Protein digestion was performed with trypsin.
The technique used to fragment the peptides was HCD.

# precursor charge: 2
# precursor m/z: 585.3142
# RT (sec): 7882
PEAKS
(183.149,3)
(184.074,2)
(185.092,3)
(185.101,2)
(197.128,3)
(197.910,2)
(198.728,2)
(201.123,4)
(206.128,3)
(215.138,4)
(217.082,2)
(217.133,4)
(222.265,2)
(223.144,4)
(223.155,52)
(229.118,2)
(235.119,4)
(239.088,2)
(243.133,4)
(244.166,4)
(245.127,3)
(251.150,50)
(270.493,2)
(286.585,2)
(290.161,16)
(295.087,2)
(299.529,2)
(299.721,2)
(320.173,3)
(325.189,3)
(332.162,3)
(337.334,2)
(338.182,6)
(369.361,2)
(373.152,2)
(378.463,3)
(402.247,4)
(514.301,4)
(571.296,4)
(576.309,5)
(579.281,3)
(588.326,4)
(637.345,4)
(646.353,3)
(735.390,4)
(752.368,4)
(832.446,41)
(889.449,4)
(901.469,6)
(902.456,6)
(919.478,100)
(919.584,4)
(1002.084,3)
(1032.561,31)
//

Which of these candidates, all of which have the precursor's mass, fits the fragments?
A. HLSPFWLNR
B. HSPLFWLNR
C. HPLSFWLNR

A
Ion types: b and y; matched: 8 for A, 4 for B and 5 for C.

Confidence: high, 99%
Fragment assignments: y3 at 402.247, y4 at 588.326, y5 at 735.390, y6 at 832.446, y7 at 919.478, y8 at 1032.561, b2 at 251.150, b3 at 338.182, y4-NH3 at 571.296, y7-H2O at 901.469, y7-NH3 at 902.456, b3-H2O at 320.173, a2 at 223.155, prec-H2O²⁺ at 576.309, internal SP at 185.092, internal LS at 201.123, internal PF-CO at 217.133, internal PF at 245.127, internal SPF at 332.162